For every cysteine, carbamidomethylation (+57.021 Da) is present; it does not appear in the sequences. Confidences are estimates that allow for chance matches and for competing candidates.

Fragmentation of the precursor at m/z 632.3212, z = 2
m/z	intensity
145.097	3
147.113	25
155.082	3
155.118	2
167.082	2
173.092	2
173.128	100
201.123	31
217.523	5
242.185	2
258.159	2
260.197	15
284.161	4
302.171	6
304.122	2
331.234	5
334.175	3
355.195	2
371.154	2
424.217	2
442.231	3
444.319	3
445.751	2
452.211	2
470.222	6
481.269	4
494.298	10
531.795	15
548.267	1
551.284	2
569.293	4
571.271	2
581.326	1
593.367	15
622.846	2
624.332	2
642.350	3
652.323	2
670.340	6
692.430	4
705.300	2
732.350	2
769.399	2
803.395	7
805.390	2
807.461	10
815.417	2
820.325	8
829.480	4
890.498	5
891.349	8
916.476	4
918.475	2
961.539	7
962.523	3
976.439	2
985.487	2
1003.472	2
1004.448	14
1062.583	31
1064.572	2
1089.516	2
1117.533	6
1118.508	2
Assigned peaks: 147.11 y1 | 260.20 y2 | 1004.45 b9 | 820.33 b7 | 1117.53 b10 | 444.32 y4 | 242.19 y2-H2O | 705.30 b6
Potential peptides:
#1 TNMRSDDALLK, probability 99%
PTMs: none | Elemental formula: C51H90N16O19S | Calculated mass: 1262.6289 Da | Precursor mass error: -0.8 ppm | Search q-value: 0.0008 | Measured neutral mass: 1262.628 Da | Peptide ends: one end was not made by the enzyme | Residues whose order the peaks leave open: T1-D6, A8-L9

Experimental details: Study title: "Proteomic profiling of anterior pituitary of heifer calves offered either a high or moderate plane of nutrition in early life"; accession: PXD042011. Organism: Bos taurus. Sample details: material: anterior pituitary; time: 21 weeks of age. Digest: trypsin. For these measurements the instrument was Q Exactive HF and fragmentation was done by HCD.